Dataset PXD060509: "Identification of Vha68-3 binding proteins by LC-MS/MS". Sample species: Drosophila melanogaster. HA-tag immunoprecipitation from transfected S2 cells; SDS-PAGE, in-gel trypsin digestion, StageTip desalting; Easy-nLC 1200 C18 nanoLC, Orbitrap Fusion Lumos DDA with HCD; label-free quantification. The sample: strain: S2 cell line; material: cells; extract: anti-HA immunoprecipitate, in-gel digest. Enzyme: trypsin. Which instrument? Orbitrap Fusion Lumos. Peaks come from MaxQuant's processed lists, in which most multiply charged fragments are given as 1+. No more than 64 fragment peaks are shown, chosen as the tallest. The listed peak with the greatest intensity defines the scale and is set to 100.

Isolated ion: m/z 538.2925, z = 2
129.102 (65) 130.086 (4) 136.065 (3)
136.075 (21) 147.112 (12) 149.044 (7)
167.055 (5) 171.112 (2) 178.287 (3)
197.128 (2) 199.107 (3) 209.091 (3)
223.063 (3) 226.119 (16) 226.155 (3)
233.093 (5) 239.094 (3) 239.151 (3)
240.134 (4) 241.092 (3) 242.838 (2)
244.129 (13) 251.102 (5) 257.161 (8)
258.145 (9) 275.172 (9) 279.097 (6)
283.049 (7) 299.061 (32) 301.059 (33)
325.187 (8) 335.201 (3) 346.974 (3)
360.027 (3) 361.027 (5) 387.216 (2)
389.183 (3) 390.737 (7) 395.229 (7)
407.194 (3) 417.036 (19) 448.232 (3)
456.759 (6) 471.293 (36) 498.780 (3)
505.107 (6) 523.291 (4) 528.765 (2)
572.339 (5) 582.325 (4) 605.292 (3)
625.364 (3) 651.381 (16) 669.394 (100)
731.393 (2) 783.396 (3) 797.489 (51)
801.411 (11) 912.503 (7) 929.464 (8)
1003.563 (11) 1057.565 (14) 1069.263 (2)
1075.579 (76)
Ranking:
1. YDKPTPVQK [99%]
Elemental formula: C49H78N12O15
Monoisotopic mass: 1074.5710 Da
Precursor mass error: -0.5 ppm
Bonds covered: 7 of 8
Measured neutral mass: 1074.570 Da
Residues whose order the peaks leave open: P6-V7
Peak assignments: 129.102 = y1-H2O, 130.086 = y1-NH3, 136.075 = Imm-Y, 147.112 = y1, 171.112 = PT-CO internal, 197.128 = PV internal, 199.107 = PT internal, 226.155 = KP internal, 244.129 = DK internal, 251.102 = a2, 257.161 = y2-H2O, 258.145 = y2-NH3, 275.172 = y2, 279.097 = b2, 325.187 = PVQ internal, 335.201 = y6++, 389.183 = b3-H2O, 390.737 = y7-NH3++, 395.229 = PTPV internal, 407.194 = b3, 456.759 = y8++, 471.293 = y4, 572.339 = y5, 605.292 = b5, 651.381 = y6-H2O, 669.394 = y6, 783.396 = b7-H2O, 797.489 = y7, 801.411 = b7, 912.503 = y8, 929.464 = b8, 1075.579 = parent